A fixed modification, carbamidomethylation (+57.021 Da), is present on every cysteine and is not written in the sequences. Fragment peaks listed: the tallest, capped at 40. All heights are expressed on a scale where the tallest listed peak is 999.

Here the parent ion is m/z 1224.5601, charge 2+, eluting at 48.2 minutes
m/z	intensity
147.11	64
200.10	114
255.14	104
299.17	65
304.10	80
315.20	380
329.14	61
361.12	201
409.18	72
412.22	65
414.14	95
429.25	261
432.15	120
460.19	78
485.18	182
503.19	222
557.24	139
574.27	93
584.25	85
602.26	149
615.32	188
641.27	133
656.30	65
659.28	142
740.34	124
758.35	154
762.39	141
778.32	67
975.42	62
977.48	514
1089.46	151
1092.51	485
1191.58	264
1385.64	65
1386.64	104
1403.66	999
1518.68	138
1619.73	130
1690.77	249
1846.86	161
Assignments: 147.11 is y1, 315.20 is y3, 429.25 is y4, 615.32 is y5, 762.39 is y6, 977.48 is y8, 1092.51 is y9, 1191.58 is y10, 1403.66 is y12, 1518.68 is y13, 1619.73 is y14, 1690.77 is y15, 1846.86 is y17, 200.10 is b3, 503.19 is b6, 602.26 is b7, 659.28 is b8, 758.35 is b9, 412.22 is y4-17, 1385.64 is y12-18, 1386.64 is y12-17, 485.18 is b6-18, 584.25 is b7-18, 641.27 is b8-18, 740.34 is b9-18, 574.27 is a7, 304.10 is int. MGD, 329.14 is int. GDVG, 361.12 is int. GMGD
Hits:
#1 AAGMGDVGVATDPDVN(deam)SQFWNPAK	98%
Error: -0.3 ppm; Matched intensity: 85%; Cleavages seen: 16 of 23; Observed mass: 2447.106 Da; Order not fixed by the main ion series: A1-G3, M4-D6, P13-D14, S17-Q18, P22-A23

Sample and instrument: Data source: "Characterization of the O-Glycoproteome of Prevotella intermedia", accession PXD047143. The sample was obtained from Prevotella intermedia ATCC 25611 = DSM 20706. The sample: strain: ATCC 25611. The digestion used trypsin. Note that the instrument was Orbitrap Fusion Lumos.